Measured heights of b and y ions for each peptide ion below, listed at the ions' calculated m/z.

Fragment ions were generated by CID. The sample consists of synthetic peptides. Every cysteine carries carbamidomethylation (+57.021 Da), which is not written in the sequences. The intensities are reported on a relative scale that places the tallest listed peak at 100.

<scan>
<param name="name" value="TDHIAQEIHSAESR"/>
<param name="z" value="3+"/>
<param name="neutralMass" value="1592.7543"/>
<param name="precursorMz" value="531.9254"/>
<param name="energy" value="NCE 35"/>
<m_z>262.151 343.664 354.141 391.194 398.185 400.206 454.727 462.231 464.728 467.225 523.257 538.262 549.263 564.276 566.773 602.291 620.818 666.813 686.322 689.347 710.329 795.363 799.406 908.447 928.448</m_z>
<intensity>32 23 27 12 2 38 3 10 5 18 18 5 47 100 7 5 65 50 28 23 3 28 5 12 2</intensity>
<ann>"y2" "y6++" "b3" "y3" "b7++" "y7++" "b8++" "y4" "y8++" "b4" "b9++" "b5" "y5" "y10++" "b10++" "b11++" "y11++" "b12++" "y6" "y12++" "b13++" "b7" "y7" "b8" "y8"</ann>
</scan>

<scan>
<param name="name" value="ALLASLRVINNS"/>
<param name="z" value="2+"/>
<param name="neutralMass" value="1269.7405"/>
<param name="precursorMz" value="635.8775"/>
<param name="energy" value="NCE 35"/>
<m_z>185.128 220.093 298.213 334.136 369.250 408.240 412.771 447.220 451.756 456.282 469.313 487.275 526.335 543.817 546.288 569.366 583.356 600.359 702.389 725.467 815.473 824.535 902.505 937.619 973.543 1051.662 1086.627</m_z>
<intensity>1 3 6 30 5 1 3 13 1 4 3 2 6 14 12 12 50 7 13 14 7 22 14 100 10 19 3</intensity>
<ann>"b2" "y2" "b3" "y3" "b4" "y7++" "b8++" "y4" "y8++" "b5" "b9++" "y9++" "b10++" "y10++" "y5" "b6" "b11++" "y11++" "y6" "b7" "y7" "b8" "y8" "b9" "y9" "b10" "y10"</ann>
</scan>

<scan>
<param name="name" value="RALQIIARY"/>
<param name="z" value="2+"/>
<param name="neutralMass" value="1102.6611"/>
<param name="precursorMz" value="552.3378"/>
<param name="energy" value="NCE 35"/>
<m_z>182.081 228.146 291.690 338.182 341.230 348.232 383.750 409.219 438.769 461.801 469.288 522.303 582.372 635.388 695.456 763.446 766.493 876.530 922.594 947.567</m_z>
<intensity>7 2 2 5 3 2 1 4 3 100 10 15 24 7 29 6 22 9 3 16</intensity>
<ann>"y1" "b2" "b5++" "y2" "b3" "b6++" "b7++" "y3" "y7++" "b8++" "b4" "y4" "b5" "y5" "b6" "y6" "b7" "y7" "b8" "y8"</ann>
</scan>

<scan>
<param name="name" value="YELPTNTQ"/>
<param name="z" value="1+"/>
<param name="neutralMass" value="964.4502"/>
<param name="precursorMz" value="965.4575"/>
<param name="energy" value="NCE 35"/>
<m_z>406.197 463.215 560.267 604.298 673.352 718.341 802.394 819.388</m_z>
<intensity>2 1 100 2 36 12 17 23</intensity>
<ann>"b3" "y4" "y5" "b5" "y6" "b6" "y7" "b7"</ann>
</scan>

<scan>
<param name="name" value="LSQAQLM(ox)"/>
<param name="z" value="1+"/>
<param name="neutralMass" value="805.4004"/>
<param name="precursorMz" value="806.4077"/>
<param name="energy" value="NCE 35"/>
<m_z>279.137 329.182 400.219 407.196 478.233 528.278 606.292 641.362</m_z>
<intensity>1 15 7 16 15 34 27 100</intensity>
<ann>"y2" "b3" "b4" "y3" "y4" "b5" "y5" "b6"</ann>
</scan>

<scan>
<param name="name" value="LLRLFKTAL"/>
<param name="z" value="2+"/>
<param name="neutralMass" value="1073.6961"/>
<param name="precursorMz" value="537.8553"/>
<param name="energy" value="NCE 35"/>
<m_z>203.139 227.175 304.187 383.277 386.266 424.771 432.282 436.789 472.308 481.313 496.361 579.350 643.429 692.434 771.524 848.535 872.572 943.609 961.619</m_z>
<intensity>8 2 5 10 15 4 10 59 67 48 10 3 43 4 100 4 11 2 2</intensity>
<ann>"y2" "b2" "y3" "b3" "b6++" "y7++" "y4" "b7++" "b8++" "y8++" "b4" "y5" "b5" "y6" "b6" "y7" "b7" "b8" "y8"</ann>
</scan>

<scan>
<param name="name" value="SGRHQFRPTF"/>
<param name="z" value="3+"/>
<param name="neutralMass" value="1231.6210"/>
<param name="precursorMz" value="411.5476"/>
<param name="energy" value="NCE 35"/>
<m_z>145.061 166.086 219.614 260.648 267.134 283.643 301.162 334.182 357.178 364.187 398.211 435.228 438.221 466.741 483.754 520.288 534.278 544.791 566.279 573.302 667.356 713.348 795.415</m_z>
<intensity>1 33 29 2 5 43 23 9 100 15 24 22 88 16 12 56 58 12 10 31 54 2 16</intensity>
<ann>"b2" "y1" "b4++" "y4++" "y2" "b5++" "b3" "y5++" "b6++" "y3" "y6++" "b7++" "b4" "y7++" "b8++" "y4" "b9++" "y8++" "b5" "y9++" "y5" "b6" "y6"</ann>
</scan>

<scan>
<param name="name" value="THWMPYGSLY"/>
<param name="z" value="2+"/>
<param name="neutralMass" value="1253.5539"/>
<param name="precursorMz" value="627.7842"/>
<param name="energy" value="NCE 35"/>
<m_z>182.081 239.114 295.165 382.197 425.193 437.189 439.219 480.705 537.247 556.234 602.282 653.286 699.335 816.350 830.375 873.371 960.403 1016.455 1073.487</m_z>
<intensity>8 5 22 4 16 3 8 16 97 79 4 3 100 22 5 12 55 4 67</intensity>
<ann>"y1" "b2" "y2" "y3" "b3" "b7++" "y4" "b8++" "b9++" "b4" "y5" "b5" "y6" "b6" "y7" "b7" "b8" "y8" "b9"</ann>
</scan>